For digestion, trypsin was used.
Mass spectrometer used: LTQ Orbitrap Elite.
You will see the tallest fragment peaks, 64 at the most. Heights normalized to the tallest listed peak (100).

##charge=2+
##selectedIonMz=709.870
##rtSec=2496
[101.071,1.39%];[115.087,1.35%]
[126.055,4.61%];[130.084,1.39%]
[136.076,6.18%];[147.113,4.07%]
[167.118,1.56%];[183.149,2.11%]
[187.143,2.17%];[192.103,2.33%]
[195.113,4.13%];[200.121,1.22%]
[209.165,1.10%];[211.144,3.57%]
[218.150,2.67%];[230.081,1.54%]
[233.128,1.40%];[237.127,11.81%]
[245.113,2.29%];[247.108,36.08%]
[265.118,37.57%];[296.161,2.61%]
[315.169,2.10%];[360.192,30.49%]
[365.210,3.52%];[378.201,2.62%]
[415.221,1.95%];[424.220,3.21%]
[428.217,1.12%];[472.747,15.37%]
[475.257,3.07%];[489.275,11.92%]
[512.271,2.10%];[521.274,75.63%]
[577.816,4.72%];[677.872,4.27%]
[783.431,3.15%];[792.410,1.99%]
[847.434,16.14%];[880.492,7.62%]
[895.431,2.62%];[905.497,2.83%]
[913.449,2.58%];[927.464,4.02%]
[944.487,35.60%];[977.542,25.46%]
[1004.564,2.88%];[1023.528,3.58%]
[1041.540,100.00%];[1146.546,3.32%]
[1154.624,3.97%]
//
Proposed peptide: YTIPPPKEQM(ox)AK
Match confidence: 0.95
Modified residues: oxidation on M10
Matched intensity: 91%
Bonds covered: 6 of 11
Precursor neutral mass: 1417.725 Da
Cleavage: one end was not made by the enzyme
Fragment annotation:
y1 147.113
y2 218.150
y7 847.434
y7 2+ 424.220
y8 944.487
y8 2+ 472.747
y9 1041.540
y9 2+ 521.274
y10 1154.624
y10 2+ 577.816
b2 265.118
b3 378.201
b4 475.257
y7-CH4SO 783.431
y8-CH4SO 880.492
y8-NH3 927.464
y9-CH4SO 977.542
y9-H2O 1023.528
y9-CH4SO 2+ 489.275
y9-H2O 2+ 512.271
b2-H2O 247.108
b3-H2O 360.192
a2 237.127
precursor-CH4SO 2+ 677.872
int. PP-CO 167.118
int. IP-CO 183.149
int. PP 195.113
int. IP 211.144
imm. Q 101.071
imm. Y 136.076